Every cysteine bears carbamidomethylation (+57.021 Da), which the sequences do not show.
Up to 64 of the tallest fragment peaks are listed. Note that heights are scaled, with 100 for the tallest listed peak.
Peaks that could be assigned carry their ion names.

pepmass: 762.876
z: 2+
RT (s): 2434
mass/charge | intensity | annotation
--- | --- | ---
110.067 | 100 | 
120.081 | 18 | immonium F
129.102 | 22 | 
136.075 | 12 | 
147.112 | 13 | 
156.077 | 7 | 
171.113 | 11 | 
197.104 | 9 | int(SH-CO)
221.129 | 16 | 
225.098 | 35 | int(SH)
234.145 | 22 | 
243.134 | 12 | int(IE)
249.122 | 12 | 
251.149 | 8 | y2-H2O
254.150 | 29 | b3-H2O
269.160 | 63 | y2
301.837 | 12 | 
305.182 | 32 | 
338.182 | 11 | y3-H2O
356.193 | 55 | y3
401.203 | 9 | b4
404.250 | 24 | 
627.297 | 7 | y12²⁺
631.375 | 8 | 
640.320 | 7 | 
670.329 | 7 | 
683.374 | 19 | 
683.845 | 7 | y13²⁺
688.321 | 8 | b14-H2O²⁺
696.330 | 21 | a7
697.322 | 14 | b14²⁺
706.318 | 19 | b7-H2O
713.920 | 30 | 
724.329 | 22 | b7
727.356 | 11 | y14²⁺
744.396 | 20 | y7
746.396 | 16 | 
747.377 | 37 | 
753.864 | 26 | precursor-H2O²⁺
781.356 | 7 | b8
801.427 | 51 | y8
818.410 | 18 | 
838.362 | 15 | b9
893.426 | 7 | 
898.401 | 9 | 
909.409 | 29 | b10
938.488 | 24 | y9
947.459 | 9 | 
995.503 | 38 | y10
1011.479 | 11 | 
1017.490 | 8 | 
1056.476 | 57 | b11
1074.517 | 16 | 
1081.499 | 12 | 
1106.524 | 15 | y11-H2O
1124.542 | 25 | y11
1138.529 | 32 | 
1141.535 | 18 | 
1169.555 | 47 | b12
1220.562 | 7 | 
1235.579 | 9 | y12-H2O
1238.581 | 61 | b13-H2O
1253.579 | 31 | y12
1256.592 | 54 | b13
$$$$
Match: ASIEEGHGGAFISHL (prob. 0.99)
PTMs: none | Theoretical neutral mass: 1523.7369 Da | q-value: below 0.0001 | From protein: Short chain dehydrogenase (SMACR_01191, A0A8S8ZXZ9) | Position in protein: 252-266 | Protein's organism: Sordaria macrospora | Precursor neutral mass: 1523.737 Da | Cleavage: one end was not made by the enzyme | Residues the ladder does not order: none

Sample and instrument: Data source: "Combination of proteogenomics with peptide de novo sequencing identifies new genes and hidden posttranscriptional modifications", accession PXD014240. The analysed material came from Sordaria macrospora. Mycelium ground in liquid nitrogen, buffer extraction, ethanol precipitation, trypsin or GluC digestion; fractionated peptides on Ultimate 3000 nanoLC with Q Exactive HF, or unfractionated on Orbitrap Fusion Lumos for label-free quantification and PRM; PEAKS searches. Sample details: strain: R19027 (wild type); genotype: wild type; genome: PRJNA391581; material: mycelium; time: 7 days; medium: BMM liquid medium; method: trypsin digestion, pH 8. The sample was digested using trypsin.